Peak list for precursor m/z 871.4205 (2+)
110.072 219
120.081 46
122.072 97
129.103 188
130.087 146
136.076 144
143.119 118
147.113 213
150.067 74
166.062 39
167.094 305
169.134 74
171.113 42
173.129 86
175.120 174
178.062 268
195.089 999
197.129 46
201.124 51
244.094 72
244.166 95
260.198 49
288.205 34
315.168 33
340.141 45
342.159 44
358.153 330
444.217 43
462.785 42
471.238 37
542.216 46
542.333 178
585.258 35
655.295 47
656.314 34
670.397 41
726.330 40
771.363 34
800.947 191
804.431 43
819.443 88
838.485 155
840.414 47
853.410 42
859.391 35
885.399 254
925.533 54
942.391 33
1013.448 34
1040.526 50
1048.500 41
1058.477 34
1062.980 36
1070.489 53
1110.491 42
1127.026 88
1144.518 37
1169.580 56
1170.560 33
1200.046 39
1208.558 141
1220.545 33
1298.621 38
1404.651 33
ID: SLNEEEDSPAGAPNLAK
Estimated probability: 90%
Mods: none; Calculated mass: 1740.8166 Da; Matched intensity: 21%; Bond coverage: 9 of 16; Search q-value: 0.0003; Residues the ladder does not order: S1-L2, D7-S8, P9-A10, G11-A12, P13-A16
Labelled peaks: 129.10 y(1)-H2O+ | 130.09 y(1)-NH3+ | 147.11 y(1)+ | 173.13 a(2)+ | 201.12 b(2)+ | 315.17 b(3)+ | 444.22 b(4)+ | 542.33 y(5)+ | 670.40 y(7)+ | 771.36 y(15)++ | 838.49 y(9)+ | 1040.53 y(11)+ | 1169.58 y(12)+ | 1298.62 y(13)+

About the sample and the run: Protein cleavage by trypsin. Precursors were fragmented using HCD.